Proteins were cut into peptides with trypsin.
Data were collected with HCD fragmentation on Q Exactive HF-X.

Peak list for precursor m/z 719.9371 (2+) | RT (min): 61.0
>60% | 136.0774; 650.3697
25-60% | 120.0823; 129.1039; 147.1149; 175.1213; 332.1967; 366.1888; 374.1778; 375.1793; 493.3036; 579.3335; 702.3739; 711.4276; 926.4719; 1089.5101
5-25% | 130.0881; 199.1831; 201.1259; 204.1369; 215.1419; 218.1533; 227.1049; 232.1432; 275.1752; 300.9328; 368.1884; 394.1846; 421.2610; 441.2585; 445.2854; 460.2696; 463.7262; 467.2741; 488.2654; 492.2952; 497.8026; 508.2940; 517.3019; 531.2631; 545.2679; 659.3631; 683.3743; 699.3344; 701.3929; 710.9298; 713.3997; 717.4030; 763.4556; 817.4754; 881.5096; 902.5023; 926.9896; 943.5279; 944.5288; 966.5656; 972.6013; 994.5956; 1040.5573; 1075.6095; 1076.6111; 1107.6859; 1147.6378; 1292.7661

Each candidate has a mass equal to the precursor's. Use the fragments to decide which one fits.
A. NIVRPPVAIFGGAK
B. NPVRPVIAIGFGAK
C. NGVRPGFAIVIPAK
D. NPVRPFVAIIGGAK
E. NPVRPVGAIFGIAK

D fits best. b and y ions matched in the spectrum: 6 for A, 7 for B, 3 for C, 13 for D and 5 for E.

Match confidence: confident, 99%
Fragment annotation: 147.1149: y(1); 218.1533: y(2); 275.1752: y(3); 332.1967: y(4); 445.2854: y(5); 972.6013: y(10); 467.2741: b(4); 881.5096: b(8); 441.2585: b(8) 2+; 994.5956: b(9); 497.8026: b(9) 2+; 1107.6859: b(10); 1292.7661: b(13); 129.1039: y(1)-H2O; 130.0881: y(1)-NH3; 201.1259: y(2)-NH3; 710.9298: parent-H2O 2+; 711.4276: parent-NH3 2+; 120.0823: F immonium